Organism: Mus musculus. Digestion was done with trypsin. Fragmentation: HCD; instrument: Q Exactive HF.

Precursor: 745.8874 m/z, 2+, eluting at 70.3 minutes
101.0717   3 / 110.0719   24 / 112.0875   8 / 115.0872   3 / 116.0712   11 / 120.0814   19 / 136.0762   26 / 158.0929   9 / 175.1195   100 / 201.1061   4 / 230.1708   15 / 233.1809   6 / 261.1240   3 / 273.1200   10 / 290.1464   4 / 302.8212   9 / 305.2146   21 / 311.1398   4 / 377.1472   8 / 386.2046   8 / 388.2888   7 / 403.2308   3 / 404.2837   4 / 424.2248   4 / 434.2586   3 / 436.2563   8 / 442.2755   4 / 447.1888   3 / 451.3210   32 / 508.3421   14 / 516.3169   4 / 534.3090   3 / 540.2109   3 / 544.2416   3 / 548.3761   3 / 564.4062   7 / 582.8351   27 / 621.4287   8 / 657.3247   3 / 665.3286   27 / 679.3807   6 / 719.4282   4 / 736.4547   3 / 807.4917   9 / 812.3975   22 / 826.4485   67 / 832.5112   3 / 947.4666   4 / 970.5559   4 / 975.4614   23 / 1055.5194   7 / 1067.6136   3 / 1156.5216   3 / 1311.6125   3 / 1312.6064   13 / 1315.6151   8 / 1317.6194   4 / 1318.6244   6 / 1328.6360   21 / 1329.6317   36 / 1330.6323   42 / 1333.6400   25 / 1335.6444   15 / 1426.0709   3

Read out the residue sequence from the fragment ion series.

The neutral mass of the precursor (m/z 745.8874, 2+) is 1489.760 Da.

Take water plus a proton (19.018) as the start and read the y series from the C-terminus:
y1 175.1195: +156.1017 = R
y2 290.1464: +115.0269 = D
y3 403.2308: +113.0844 = L/I
y4 516.3169: +113.0861 = L/I
y5 679.3807: +163.0638 = Y
y6 826.4485: +147.0678 = F
y8 1055.5194: +229.0709 = tentatively D + N, order unknown
Last y -> MH+ (whole peptide): 435.25 = M with the terminal +304.21

b ions in order from the N-terminus, measured from a proton (1.007):
b1 436.2563: +435.2490 = M with the terminal +304.21
b3 665.3286: +229.0723 = tentatively D + N, order unknown
b4 812.3975: +147.0689 = F
b5 975.4614: +163.0639 = Y

These singly charged ions give only part of the sequence: (+304.21)-M[gap 229.0723]FYLLDR. Read L as L or I.

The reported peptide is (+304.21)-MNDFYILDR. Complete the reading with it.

ND accounts for the 229.0723 gap (calc. 229.070).
Its calculated mass is 1489.756 Da, and the precursor gives 1489.760.

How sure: near certain
Marked peaks:
m/z 112.0875: immonium R-NH3
m/z 120.0814: immonium F
m/z 136.0762: immonium Y
m/z 158.0929: y1-NH3
m/z 175.1195: y1
m/z 273.1200: y2-NH3
m/z 290.1464: y2
m/z 305.2146: whole tag
m/z 311.1398: int(FY)
m/z 377.1472: int(NDF)
m/z 386.2046: y3-NH3
m/z 403.2308: y3
m/z 424.2248: int(FYI)
m/z 436.2563: b1
m/z 516.3169: y4
m/z 540.2109: int(NDFY)
m/z 665.3286: b3
m/z 679.3807: y5
m/z 812.3975: b4
m/z 826.4485: y6
m/z 947.4666: a5
m/z 975.4614: b5
m/z 1055.5194: y8